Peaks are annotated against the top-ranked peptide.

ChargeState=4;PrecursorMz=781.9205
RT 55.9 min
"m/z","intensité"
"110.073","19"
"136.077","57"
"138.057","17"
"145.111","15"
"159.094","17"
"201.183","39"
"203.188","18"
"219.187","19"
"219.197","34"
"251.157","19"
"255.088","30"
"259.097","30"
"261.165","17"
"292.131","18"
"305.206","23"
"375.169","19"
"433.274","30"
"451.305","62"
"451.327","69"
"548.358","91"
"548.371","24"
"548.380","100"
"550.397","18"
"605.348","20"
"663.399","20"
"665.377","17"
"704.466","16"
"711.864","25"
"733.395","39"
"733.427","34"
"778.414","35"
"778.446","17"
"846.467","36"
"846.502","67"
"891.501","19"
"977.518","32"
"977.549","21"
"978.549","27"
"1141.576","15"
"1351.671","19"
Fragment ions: 451.327: y1; 548.371: y2; 663.399: y3; 778.414: y4; 891.501: y5; 433.274: b1; 605.348: b3; 733.427: b4; 846.502: b5; 977.549: b6; 292.131: internal SGF; 136.077: immonium Y
Top candidate: (itraq8)-QTAQLMYQTALFESGFLLN(deam)DPK(itraq8)
Match confidence: probable, 85%
Modified residues: an iTRAQ 8-plex tag on the N-terminus, deamidation on N19 and an iTRAQ 8-plex tag on K22 | Intensity explained: 33% | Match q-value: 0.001 | Observed mass: 3123.653 Da | Residues whose order the peaks leave open: T2-A3, Y7-L17

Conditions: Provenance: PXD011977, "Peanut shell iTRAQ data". The biological material was derived from Arachis hypogaea. Sample details: run type: fraction series; material: shell; extract: high-pH reversed-phase peptide fraction; itraq channels: mixed treatment conditions. Digestion was done with trypsin. Mass spectrometer: TripleTOF 5600.